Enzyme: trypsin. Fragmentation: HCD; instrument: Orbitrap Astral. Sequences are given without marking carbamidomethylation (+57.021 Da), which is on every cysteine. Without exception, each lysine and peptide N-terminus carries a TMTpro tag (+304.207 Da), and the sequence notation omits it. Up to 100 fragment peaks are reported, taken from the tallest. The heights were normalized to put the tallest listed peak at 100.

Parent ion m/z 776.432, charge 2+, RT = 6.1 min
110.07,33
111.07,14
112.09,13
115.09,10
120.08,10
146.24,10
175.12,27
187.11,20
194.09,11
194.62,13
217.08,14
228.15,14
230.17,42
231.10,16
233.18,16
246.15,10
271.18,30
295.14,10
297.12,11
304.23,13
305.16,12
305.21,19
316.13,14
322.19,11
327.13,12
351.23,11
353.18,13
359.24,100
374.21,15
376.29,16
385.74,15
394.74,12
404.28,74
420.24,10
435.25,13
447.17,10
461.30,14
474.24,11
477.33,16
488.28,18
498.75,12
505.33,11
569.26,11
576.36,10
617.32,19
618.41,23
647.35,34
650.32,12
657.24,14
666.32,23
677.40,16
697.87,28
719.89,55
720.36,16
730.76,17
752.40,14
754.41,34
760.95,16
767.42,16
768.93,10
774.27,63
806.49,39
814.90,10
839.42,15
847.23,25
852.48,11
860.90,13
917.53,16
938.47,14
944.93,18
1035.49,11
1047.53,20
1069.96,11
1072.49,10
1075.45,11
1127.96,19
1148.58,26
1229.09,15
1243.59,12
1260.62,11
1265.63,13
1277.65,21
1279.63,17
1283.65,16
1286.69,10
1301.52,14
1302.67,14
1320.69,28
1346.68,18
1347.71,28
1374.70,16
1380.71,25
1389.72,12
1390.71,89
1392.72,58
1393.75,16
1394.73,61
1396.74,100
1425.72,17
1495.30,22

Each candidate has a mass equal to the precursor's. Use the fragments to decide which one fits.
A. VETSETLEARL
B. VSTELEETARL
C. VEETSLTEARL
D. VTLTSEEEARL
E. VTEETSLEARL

Option D: VTLTSEEEARL.

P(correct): 99%
Ions assigned: 359.24 [y3+]; 404.28 [b1+]; 806.49 [b5+]; 271.18 [y2-NH3+]; 1148.58 [y10+]; 618.41 [b3+]; 1047.53 [y9+]; 305.21 [whole tag]; 617.32 [y5+]; 488.28 [y4+]; 917.53 [b6-H2O+]; 767.42 [p-H2O++]; 376.29 [a1+]; 477.33 [a2+]; 505.33 [b2+]; 447.17 [internal-TSEE]